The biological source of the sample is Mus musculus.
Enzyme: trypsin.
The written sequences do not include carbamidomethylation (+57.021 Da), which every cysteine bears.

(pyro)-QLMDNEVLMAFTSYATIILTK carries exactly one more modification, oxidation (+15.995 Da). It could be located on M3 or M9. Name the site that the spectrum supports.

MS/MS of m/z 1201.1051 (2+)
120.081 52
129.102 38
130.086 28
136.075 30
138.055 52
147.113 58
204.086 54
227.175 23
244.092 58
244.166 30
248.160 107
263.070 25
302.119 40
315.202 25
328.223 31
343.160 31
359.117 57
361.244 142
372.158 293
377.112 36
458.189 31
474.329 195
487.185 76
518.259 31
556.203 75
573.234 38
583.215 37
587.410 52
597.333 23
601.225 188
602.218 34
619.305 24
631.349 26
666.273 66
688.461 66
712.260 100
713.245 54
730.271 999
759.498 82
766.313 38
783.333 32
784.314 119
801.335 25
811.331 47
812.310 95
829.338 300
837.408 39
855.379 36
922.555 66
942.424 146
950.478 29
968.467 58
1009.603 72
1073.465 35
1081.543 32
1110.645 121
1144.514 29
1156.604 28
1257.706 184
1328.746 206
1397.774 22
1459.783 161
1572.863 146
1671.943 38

The modification is placed on M3, which gives (pyro)-QLM(ox)DNEVLMAFTSYATIILTK. The evidence from b3 at 372.158, b6 at 730.271 and b7 at 829.338 fits M3 and not M9.

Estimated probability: 99%
Peak assignments: 120.081 = imm. F; 129.102 = y1-H2O; 130.086 = y1-NH3; 136.075 = imm. Y; 147.113 = y1; 227.175 = int II; 244.092 = int NE; 248.160 = y2; 263.070 = int M(ox)D; 328.223 = int TII; 343.160 = int NEV; 359.117 = int DNE; 361.244 = y3; 372.158 = b3; 377.112 = int M(ox)DN; 458.189 = int DNEV; 474.329 = y4; 487.185 = b4; 573.234 = a5; 583.215 = b5-H2O; 587.410 = y5; 601.225 = b5; 666.273 = b6-CH4SO; 688.461 = y6; 712.260 = b6-H2O; 713.245 = b6-NH3; 730.271 = b6; 759.498 = y7; 811.331 = b7-H2O; 812.310 = b7-NH3; 829.338 = b7; 922.555 = y8; 942.424 = b8; 1073.465 = b9; 1110.645 = y10; 1257.706 = y11; 1328.746 = y12; 1459.783 = y13; 1572.863 = y14; 1671.943 = y15